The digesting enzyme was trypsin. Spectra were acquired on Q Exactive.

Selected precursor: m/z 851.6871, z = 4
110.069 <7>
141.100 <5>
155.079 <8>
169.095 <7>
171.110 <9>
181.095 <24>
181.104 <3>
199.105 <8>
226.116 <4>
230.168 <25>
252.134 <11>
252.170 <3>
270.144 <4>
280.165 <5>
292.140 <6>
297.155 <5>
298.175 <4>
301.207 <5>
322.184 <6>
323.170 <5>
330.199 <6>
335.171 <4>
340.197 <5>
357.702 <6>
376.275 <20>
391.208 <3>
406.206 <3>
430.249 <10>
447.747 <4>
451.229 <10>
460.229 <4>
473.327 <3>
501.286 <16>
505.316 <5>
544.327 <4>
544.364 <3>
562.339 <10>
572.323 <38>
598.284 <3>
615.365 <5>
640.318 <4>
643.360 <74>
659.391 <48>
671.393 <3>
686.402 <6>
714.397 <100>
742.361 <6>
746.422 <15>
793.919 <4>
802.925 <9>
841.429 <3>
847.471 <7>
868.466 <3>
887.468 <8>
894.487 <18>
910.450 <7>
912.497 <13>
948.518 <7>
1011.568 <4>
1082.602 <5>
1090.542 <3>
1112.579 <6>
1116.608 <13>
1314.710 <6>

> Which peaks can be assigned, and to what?
376.275 is y1, 505.316 is y2, 562.339 is y3, 659.391 is y4, 330.199 is y4++, 746.422 is y5, 847.471 is y6, 948.518 is y7, 1116.608 is y9, 1314.710 is y11, 742.361 is y20+++, 301.207 is b1, 430.249 is b2, 501.286 is b3, 572.323 is b4, 643.360 is b5, 714.397 is b6, 912.497 is b8, 1011.568 is b9, 1082.602 is b10, 544.327 is y3-H2O, 887.468 is y16-H3PO4++, 1112.579 is y21-H3PO4++, 894.487 is b8-H2O, 615.365 is a5, 686.402 is a6, 141.100 is int(AP-CO), 169.095 is int(AP), 171.110 is int(VA), 181.095 is int(PT-H2O), 199.105 is int(PT), 226.116 is int(QP), 252.134 is int(PGP), 270.144 is int(APT), 280.165 is int(PTV-H2O), 292.140 is int(PGH), 297.155 is int(PAQ), 298.175 is int(PTV), 323.170 is int(APGP), 391.208 is int(PGHV), 451.229 is int(PGPAQ), 110.069 is H immonium, 230.168 is cleaved tag

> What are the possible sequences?
(tmt)-AEAAAAPTVAPGPAQPGHVS(ph)PTPATTSPGEK(tmt), probability 95%; (tmt)-AEAAAAPTVAPGPAQPGHVSPT(ph)PATTSPGEK(tmt), probability 5%
The site of the modification is ambiguous.

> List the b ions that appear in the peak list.
b1, b2, b3, b4, b5, b6, b8, b9 and b10.